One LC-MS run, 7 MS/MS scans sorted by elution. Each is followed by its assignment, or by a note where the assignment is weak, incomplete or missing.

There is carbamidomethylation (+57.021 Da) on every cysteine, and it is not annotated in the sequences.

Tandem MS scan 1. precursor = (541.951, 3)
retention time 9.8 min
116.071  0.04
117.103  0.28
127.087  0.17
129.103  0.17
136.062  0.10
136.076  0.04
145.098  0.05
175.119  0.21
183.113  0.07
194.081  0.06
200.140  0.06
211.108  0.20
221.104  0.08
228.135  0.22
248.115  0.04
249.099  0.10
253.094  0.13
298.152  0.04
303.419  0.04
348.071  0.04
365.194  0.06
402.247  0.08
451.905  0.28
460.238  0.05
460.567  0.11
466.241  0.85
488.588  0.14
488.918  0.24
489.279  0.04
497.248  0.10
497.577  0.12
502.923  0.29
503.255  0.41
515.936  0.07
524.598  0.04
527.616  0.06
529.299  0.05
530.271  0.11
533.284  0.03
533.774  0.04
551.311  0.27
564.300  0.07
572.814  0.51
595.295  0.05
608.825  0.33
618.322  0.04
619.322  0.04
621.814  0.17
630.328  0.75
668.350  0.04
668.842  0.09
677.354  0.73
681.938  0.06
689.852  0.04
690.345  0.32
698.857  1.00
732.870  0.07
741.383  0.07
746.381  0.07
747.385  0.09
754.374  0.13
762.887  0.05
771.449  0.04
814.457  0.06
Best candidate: VQHDSSRGPSK[Carbamyl]GGIR
Confidence: 0.75
Observed mass: 1622.831 Da
Peak assignments: 175.119 -> y1; 402.247 -> y4; 814.457 -> y8; 529.299 -> y10++; 572.814 -> y11++; 630.328 -> y12++; 698.857 -> y13++; 466.241 -> y13+++; 762.887 -> y14++; 228.135 -> b2; 365.194 -> b3; 564.300 -> y11-NH3++; 621.814 -> y12-NH3++; 689.852 -> y13-H2O++; 690.345 -> y13-NH3++; 754.374 -> y14-NH3++; 211.108 -> b2-NH3; 200.140 -> a2

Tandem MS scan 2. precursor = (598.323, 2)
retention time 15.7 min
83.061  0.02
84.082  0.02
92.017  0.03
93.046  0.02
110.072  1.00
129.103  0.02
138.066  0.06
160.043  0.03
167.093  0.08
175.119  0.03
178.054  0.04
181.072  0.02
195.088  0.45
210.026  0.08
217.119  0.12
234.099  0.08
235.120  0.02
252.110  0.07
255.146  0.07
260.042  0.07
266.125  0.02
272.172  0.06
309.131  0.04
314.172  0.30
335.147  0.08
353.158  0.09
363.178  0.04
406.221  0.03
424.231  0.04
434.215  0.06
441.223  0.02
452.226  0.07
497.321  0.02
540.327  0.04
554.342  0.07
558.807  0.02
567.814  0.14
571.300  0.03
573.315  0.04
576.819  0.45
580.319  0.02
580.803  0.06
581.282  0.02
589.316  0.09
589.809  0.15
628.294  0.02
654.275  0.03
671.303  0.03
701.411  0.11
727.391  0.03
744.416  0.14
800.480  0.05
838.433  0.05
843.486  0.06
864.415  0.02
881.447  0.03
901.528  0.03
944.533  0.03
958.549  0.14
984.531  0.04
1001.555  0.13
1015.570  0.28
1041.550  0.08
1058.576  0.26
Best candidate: HGGTVFGPK[Carbamyl]PR
Confidence: 0.80
Observed mass: 1194.631 Da
Peak assignments: 175.119 -> y1; 272.172 -> y2; 540.327 -> y4; 744.416 -> y6; 843.486 -> y7; 944.533 -> y8; 1001.555 -> y9; 1058.576 -> y10; 195.088 -> b2; 252.110 -> b3; 353.158 -> b4; 452.226 -> b5; 255.146 -> y2-NH3; 580.319 -> y5-NH3; 727.391 -> y6-NH3; 984.531 -> y9-NH3; 1041.550 -> y10-NH3; 234.099 -> b3-H2O; 335.147 -> b4-H2O; 434.215 -> b5-H2O; 581.282 -> b6-H2O; 167.093 -> a2; 424.231 -> a5; 589.316 -> p-H2O++; 589.809 -> p-NH3++; 110.072 -> immonium H

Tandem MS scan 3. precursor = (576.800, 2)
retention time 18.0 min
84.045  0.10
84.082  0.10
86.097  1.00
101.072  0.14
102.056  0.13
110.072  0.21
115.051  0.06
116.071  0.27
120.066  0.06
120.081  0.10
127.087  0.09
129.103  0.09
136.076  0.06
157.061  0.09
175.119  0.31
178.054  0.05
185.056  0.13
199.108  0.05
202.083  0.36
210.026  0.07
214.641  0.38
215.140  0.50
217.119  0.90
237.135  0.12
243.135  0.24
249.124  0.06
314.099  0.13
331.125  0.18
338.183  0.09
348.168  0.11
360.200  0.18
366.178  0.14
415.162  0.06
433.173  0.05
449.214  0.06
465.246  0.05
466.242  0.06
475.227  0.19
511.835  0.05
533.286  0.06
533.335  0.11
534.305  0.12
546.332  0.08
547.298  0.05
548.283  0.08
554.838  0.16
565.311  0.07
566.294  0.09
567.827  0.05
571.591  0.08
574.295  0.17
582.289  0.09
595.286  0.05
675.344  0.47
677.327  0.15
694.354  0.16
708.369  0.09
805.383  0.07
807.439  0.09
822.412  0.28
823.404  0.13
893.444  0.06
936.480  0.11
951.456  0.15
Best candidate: IEQTVHVEPT
Confidence: 0.99
Molecular formula: C50H81N13O18; Theoretical neutral mass: 1151.5823 Da; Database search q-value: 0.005; From protein: Putative Lipopolysaccharide biosynthesis protein (NITINOP_0407, A0A0S4KLZ3); Observed mass: 1151.585 Da; Cleavage: one end was not made by the enzyme
Peak assignments: 120.066 -> y1; 217.119 -> y2; 582.289 -> y5; 243.135 -> b2; 708.369 -> b6; 807.439 -> b7; 936.480 -> b8; 102.056 -> y1-H2O; 199.108 -> y2-H2O; 893.444 -> y8-NH3; 215.140 -> a2; 338.183 -> int. TVH; 348.168 -> int. HVE-H2O; 366.178 -> int. HVE; 465.246 -> int. VHVE; 466.242 -> int. QTVH; 84.045 -> immonium E-H2O; 86.097 -> immonium L/I; 101.072 -> immonium Q; 110.072 -> immonium H

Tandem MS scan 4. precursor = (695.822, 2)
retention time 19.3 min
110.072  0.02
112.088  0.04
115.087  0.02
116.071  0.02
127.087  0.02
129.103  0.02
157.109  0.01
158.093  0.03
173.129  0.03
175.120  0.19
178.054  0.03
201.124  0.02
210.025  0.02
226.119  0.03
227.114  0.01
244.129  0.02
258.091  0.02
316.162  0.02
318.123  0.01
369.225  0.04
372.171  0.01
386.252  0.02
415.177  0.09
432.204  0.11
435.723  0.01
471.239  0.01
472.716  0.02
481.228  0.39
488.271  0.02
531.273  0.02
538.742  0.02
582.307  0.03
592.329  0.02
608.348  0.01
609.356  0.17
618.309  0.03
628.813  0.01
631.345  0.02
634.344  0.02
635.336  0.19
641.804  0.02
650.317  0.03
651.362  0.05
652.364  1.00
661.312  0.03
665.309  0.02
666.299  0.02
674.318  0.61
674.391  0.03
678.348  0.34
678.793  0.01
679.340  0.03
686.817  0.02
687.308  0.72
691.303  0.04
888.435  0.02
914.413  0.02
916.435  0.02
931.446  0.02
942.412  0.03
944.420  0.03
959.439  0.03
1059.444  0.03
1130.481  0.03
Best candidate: [Carbamyl]-SLADNRCVPCR
Confidence: 0.85
Molecular formula: C53H91N21O19S2; Theoretical neutral mass: 1389.6242 Da; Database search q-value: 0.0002; From protein: Putative pterin-4-alpha-carbinolamine dehydratase (NITINOP_1440, A0A0S4KRP0); Observed mass: 1389.629 Da
Peak assignments: 175.120 -> y1; 432.204 -> y3; 531.273 -> y4; 691.303 -> y5; 481.228 -> y7++; 538.742 -> y8++; 244.129 -> b2; 959.439 -> b8; 157.109 -> y1-H2O; 158.093 -> y1-NH3; 318.123 -> y2-NH3; 415.177 -> y3-NH3; 944.420 -> y7-NH3; 472.716 -> y7-NH3++; 1059.444 -> y8-NH3; 1130.481 -> y9-NH3; 226.119 -> b2-H2O; 942.412 -> b8-NH3; 931.446 -> a8; 686.817 -> p-H2O++; 687.308 -> p-NH3++; 112.088 -> immonium R-NH3

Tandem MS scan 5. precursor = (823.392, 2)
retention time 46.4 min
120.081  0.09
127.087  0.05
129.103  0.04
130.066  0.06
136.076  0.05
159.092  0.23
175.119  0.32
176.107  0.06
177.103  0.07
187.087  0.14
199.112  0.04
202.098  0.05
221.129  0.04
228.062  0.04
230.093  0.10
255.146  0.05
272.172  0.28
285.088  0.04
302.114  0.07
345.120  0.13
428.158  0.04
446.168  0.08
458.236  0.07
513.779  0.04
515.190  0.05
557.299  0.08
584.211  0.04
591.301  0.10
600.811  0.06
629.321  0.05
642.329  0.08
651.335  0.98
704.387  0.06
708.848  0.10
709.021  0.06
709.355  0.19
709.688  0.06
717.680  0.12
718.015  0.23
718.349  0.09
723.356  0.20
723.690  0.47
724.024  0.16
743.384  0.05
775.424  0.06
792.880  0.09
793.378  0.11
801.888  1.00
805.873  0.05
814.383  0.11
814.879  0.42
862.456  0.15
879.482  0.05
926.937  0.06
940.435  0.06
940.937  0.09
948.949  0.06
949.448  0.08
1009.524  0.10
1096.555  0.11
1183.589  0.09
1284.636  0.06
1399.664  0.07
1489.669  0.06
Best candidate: [Carbamyl]-WDTSSFSAINYRR
Confidence: 0.90
Molecular formula: C72H104N22O23; Theoretical neutral mass: 1644.7645 Da; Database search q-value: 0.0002; From protein: Putative Vitamin B12 transporter BtuB (NITINOP_2550, A0A0S4L0I7); Observed mass: 1644.769 Da
Peak assignments: 175.119 -> y1; 879.482 -> y7; 513.779 -> y8++; 557.299 -> y9++; 600.811 -> y10++; 651.335 -> y11++; 708.848 -> y12++; 230.093 -> b1; 345.120 -> b2; 446.168 -> b3; 591.301 -> y4-NH3; 704.387 -> y5-NH3; 775.424 -> y6-NH3; 862.456 -> y7-NH3; 1009.524 -> y8-NH3; 1096.555 -> y9-NH3; 1183.589 -> y10-NH3; 1284.636 -> y11-NH3; 642.329 -> y11-H2O++; 1399.664 -> y12-NH3; 428.158 -> b3-H2O; 515.190 -> b4-H2O; 202.098 -> a1; 814.383 -> p-H2O++; 814.879 -> p-NH3++; 120.081 -> immonium F; 136.076 -> immonium Y; 159.092 -> immonium W

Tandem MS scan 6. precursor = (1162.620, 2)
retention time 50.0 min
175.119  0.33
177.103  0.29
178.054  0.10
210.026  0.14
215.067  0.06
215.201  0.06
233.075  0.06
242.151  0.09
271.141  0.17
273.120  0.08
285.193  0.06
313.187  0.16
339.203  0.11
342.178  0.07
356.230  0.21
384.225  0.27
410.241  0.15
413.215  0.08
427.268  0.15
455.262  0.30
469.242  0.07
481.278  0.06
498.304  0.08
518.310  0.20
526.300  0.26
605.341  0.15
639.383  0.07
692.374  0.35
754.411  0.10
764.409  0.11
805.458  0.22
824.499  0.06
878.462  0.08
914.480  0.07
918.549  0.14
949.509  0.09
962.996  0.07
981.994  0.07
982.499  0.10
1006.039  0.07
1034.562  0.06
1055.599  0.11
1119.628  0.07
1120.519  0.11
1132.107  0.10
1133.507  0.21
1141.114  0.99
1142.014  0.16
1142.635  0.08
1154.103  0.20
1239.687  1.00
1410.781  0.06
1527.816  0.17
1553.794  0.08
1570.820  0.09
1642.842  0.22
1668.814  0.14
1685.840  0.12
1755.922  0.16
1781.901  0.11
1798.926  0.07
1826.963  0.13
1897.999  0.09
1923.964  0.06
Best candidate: AAAGLAALDCK[Carbamyl]PSHLISSPFVR
Confidence: 0.90
Molecular formula: C102H166N30O30S; Theoretical neutral mass: 2323.2107 Da; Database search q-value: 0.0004; From protein: Phosphohistidine phosphatase SixA (NITINOP_2310, A0A0S4KZY8); Observed mass: 2323.225 Da
Peak assignments: 175.119 -> y1; 518.310 -> y4; 605.341 -> y5; 692.374 -> y6; 805.458 -> y7; 918.549 -> y8; 1055.599 -> y9; 1142.635 -> y10; 1239.687 -> y11; 1410.781 -> y12; 1570.820 -> y13; 1685.840 -> y14; 1798.926 -> y15; 271.141 -> b4; 384.225 -> b5; 455.262 -> b6; 526.300 -> b7; 639.383 -> b8; 754.411 -> b9; 1553.794 -> y13-NH3; 1668.814 -> y14-NH3; 1781.901 -> y15-NH3; 1923.964 -> y17-NH3; 356.230 -> a5; 427.268 -> a6; 498.304 -> a7; 1154.103 -> p-NH3++; 242.151 -> int. AGL; 313.187 -> int. AAGL

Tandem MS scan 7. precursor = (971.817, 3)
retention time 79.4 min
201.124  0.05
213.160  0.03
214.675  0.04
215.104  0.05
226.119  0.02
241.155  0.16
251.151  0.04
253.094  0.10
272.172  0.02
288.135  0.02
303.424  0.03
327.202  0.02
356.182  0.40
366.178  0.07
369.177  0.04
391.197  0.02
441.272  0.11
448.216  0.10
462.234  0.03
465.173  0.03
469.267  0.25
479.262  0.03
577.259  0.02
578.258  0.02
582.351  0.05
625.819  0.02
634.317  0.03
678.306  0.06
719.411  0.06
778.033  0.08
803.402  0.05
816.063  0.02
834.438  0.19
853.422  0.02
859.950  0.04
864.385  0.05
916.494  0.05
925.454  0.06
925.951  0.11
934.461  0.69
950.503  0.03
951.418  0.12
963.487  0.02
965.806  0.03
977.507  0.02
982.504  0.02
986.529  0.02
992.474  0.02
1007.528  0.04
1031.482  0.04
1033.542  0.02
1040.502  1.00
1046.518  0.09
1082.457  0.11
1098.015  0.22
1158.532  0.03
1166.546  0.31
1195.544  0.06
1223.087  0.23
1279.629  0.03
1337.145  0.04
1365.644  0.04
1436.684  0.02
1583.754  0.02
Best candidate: [Formyl]-LVDILHDPDQRFAGLLMSWTESGER
Confidence: 0.90
Molecular formula: C128H197N35O41S; Theoretical neutral mass: 2912.4127 Da; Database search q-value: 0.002; From protein: Ammonia monooxygenase, subunit B (amoB, A0A0S4KWM9); Observed mass: 2912.429 Da
Peak assignments: 448.216 -> y4; 577.259 -> y5; 678.306 -> y6; 864.385 -> y7; 951.418 -> y8; 1082.457 -> y9; 1195.544 -> y10; 1365.644 -> y12; 1436.684 -> y13; 1583.754 -> y14; 934.461 -> y16++; 1040.502 -> y18++; 1098.015 -> y19++; 1166.546 -> y20++; 1223.087 -> y21++; 1279.629 -> y22++; 853.422 -> y22+++; 1337.145 -> y23++; 241.155 -> b2; 356.182 -> b3; 469.267 -> b4; 582.351 -> b5; 719.411 -> b6; 834.438 -> b7; 1046.518 -> b9; 803.402 -> b14++; 859.950 -> b15++; 916.494 -> b16++; 925.454 -> y16-H2O++; 925.951 -> y16-NH3++; 213.160 -> a2; 441.272 -> a4; 965.806 -> p-H2O+++; 215.104 -> int. VD; 251.151 -> int. LH; 253.094 -> int. HD; 288.135 -> int. WT; 366.178 -> int. LHD; 465.173 -> int. HDPD; 479.262 -> int. DILH

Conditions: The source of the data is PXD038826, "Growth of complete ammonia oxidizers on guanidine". The sample material stems from Candidatus Nitrospira inopinata. The peptides come from proteins digested with trypsin. Instrument: Q Exactive HF, HCD.